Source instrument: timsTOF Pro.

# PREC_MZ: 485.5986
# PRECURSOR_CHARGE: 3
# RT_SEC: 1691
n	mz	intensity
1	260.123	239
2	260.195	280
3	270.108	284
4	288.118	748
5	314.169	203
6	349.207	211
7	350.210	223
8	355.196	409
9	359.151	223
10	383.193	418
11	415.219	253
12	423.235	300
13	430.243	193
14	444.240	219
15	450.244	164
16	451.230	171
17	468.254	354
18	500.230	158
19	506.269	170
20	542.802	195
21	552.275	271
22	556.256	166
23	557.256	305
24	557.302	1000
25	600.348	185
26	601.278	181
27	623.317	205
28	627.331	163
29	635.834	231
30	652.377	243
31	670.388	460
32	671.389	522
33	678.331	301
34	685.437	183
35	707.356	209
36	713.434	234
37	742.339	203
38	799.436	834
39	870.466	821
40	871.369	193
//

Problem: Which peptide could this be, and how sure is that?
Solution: AIGETIAEIAHTTK - 99%

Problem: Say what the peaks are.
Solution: y5 at 557.302, y7 at 799.436, y8 at 870.466, int. GET at 288.118, y6 at 670.388, y4-H2O at 468.254, int. IAHT at 423.235, int. GET-H2O at 270.108, int. ETIA at 415.219, y6-H2O at 652.377, y12++ at 635.834, y3 at 349.207, int. IAE at 314.169, y10++ at 542.802, int. EIAH at 451.230

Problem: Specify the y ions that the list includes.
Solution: y3, y5, y6, y7, y8, y10 and y12.